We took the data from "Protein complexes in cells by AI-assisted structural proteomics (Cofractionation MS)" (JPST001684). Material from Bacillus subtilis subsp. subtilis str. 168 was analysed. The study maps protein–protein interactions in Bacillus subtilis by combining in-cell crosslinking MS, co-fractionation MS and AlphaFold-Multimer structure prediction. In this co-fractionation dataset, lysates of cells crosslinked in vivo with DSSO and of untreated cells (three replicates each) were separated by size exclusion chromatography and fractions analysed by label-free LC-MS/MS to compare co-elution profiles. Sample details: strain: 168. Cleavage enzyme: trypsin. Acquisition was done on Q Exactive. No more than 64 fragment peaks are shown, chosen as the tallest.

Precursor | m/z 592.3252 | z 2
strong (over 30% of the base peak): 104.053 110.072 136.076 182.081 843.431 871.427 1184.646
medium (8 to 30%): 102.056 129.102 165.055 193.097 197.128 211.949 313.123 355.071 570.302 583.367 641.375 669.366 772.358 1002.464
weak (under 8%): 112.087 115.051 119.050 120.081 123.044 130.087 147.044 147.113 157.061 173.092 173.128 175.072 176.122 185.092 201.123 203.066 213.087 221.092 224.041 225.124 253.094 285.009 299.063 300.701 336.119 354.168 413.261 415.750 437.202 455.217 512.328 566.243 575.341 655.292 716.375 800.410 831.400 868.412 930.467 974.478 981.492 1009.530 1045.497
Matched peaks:
ion	m/z
y5²⁺	300.701
y7²⁺ +TE	415.750
b2 +[Gln->pyro-Glu]-QI	225.124
b3 +E	354.168
b4 +T	455.217
b6 +EA	655.292
b9 +VVR	1009.530
y3-NH3	413.261
y4-NH3	512.328
y5-NH3	583.367
b4-H2O	437.202
b5-H2O	566.243
a2	197.128
immonium E	102.056
immonium R-NH3	112.087
Suggested sequence: [Gln->pyro-Glu]-QIETEAVVRR - strong, 90%
PTMs: cyclisation to pyroglutamate on the N-terminus | Theoretical neutral mass: 1182.6357 Da | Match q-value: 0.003 | Protein's organism: Bacillus subtilis | Precursor neutral mass: 1182.636 Da